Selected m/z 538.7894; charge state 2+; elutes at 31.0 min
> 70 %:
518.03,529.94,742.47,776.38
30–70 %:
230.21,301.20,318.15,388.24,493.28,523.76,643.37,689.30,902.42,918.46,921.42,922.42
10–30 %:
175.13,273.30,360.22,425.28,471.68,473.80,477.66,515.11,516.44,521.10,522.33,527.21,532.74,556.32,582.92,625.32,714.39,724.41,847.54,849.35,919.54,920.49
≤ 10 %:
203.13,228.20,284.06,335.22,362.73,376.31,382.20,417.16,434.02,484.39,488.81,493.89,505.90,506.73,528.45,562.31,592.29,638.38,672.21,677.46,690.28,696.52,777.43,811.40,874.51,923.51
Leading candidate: [TMT6plex]-ASPASVC[Carbamidomethyl]R - 0.99
Mass error: -0.4 ppm; Intensity explained: 51%; Cleavages seen: 7 of 7; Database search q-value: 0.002; From protein: Leukotriene A-4 hydrolase (LTA4H, P09960); Position in protein: 11-18; Species: Homo sapiens; Termini: one end was not made by the enzyme; Order not fixed by the main ion series: none
Ions assigned:
y1 175.13
y2 335.22
y4 521.10
y5 592.29
y6 689.30
y7 776.38
b1 301.20
b2 388.24
b4 556.32
b5 643.37
b6 742.47
b7 902.42
y2-NH3 318.15
y3-NH3 417.16
y6-NH3 672.21
b5-H2O 625.32
b6-H2O 724.41
a1 273.30
a2 360.22
a6 714.39
precursor-H2O²⁺ 529.94
y6 13C 690.28
y7 13C 777.43

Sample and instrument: In terms of species, the sample is from Homo sapiens. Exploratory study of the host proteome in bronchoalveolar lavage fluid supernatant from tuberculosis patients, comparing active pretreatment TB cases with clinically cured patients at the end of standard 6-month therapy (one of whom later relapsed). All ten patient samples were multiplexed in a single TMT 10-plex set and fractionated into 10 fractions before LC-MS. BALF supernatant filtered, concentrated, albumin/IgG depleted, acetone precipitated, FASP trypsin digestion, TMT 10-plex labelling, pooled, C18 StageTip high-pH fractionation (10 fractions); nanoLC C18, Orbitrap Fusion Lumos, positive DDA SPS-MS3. Digestion of the proteins employed trypsin. MS instrument: Orbitrap Fusion Lumos | fragmentation: CID. The fragment scans are low resolution (about ±0.5 m/z).